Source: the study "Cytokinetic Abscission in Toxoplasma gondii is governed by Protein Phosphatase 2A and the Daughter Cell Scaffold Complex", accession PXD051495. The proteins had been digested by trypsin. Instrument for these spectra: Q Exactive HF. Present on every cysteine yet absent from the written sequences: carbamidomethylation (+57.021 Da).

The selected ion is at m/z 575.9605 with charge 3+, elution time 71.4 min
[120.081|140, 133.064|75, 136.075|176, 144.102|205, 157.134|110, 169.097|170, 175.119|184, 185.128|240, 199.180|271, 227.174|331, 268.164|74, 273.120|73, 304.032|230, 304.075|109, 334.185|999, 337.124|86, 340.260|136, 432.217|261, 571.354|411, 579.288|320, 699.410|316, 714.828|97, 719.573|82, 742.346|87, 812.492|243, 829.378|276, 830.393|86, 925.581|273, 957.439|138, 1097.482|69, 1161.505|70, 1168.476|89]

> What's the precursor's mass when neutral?
Mass (neutral) 1724.860 Da, computed as (m/z − 1.00728) × 3.

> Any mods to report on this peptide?
Yes, it bears oxidation on M8.

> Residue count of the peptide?
The peptide has 17 residues.

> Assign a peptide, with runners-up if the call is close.
LALPAVGM(+15.99)GASYFAADR
Match confidence: 0.99

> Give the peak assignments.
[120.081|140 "Imm-F", 133.064|75 "?", 136.075|176 "Imm-Y", 144.102|205 "?", 157.134|110 "a2", 169.097|170 "?", 175.119|184 "y1", 185.128|240 "b2", 199.180|271 "?", 227.174|331 "?", 268.164|74 "internal PAV", 273.120|73 "y2-NH3", 304.032|230 "?", 304.075|109 "?", 334.185|999 "?", 337.124|86 "?", 340.260|136 "?", 432.217|261 "y4", 571.354|411 "?", 579.288|320 "y5", 699.410|316 "?", 714.828|97 "y14++", 719.573|82 "?", 742.346|87 "y6", 812.492|243 "?", 829.378|276 "y7", 830.393|86 "?", 925.581|273 "?", 957.439|138 "y9", 1097.482|69 "?", 1161.505|70 "y11", 1168.476|89 "?"]

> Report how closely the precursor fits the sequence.
The calculated value is m/z 575.9591, and the resulting error is +2.4 ppm.

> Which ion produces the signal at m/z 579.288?
m/z: 579.288 | Ion: y5 | Description: the last 5 residues (FAADR), charge 1+

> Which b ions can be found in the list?
b2.